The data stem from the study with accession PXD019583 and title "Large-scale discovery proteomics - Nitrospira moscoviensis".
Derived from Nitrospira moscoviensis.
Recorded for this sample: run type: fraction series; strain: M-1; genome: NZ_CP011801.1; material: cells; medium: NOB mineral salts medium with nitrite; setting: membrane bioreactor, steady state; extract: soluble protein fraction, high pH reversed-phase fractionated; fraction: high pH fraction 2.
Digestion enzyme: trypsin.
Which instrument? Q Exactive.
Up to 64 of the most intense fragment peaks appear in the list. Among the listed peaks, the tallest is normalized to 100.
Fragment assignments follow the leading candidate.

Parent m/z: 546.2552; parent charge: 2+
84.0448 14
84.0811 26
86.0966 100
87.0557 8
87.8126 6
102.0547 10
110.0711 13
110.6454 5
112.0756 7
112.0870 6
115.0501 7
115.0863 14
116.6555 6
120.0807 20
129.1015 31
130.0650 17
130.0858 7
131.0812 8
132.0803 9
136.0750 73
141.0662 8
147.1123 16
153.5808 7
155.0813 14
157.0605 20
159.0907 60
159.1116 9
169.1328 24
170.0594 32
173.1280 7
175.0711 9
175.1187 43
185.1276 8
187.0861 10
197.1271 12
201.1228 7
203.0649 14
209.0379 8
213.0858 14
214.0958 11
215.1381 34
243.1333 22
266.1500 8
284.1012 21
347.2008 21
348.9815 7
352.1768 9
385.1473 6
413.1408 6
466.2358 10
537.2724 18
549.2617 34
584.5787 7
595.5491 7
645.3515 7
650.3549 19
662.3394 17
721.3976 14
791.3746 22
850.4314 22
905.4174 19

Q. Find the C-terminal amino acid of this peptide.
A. Arginine, R.

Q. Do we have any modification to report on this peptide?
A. No modifications to list.

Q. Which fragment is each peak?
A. y1 +R = 175.1187; y3 +AT = 347.2008; y5 +SD = 549.2617; y6 +L = 662.3394; y7 +E = 791.3746; y8 +N = 905.4174; b2-NH3 = 284.1012; b3-NH3 = 413.1408; immonium E-H2O = 84.0448; immonium L/I = 86.0966; immonium N = 87.0557; immonium E = 102.0547; immonium R-NH3 = 112.0870; immonium W = 159.0907

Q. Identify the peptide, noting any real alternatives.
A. {"WNELSDATR": "very strong, 99%"}
Likely interfering peptide: LEEALAYQR/2 at m/z 546.79, with b2 = 243.1333; y3 = 466.2358; y4 = 537.2724; y5 = 650.3549; y7 = 850.4314